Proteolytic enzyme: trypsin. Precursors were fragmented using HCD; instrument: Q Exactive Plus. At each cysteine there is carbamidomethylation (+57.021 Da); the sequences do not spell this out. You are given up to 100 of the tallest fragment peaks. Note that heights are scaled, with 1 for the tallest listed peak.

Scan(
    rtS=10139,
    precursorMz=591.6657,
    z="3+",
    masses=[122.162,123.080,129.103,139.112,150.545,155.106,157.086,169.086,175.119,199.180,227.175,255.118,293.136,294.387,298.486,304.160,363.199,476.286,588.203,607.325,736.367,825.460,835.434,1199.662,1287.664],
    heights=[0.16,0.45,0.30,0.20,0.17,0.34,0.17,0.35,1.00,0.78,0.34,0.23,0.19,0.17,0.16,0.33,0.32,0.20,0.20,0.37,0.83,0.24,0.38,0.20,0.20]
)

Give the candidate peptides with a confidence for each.
LLLLDQELVEMLTSR (confident)

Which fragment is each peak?
y1	175.12
y3	363.20
y4	476.29
y5	607.33
y5++	304.16
y6	736.37
y7	835.43
b2	227.18
b7	825.46
a2	199.18

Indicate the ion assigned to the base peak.
Ion y1 is the peak at m/z 175.119: the last residue (R), charge 1+.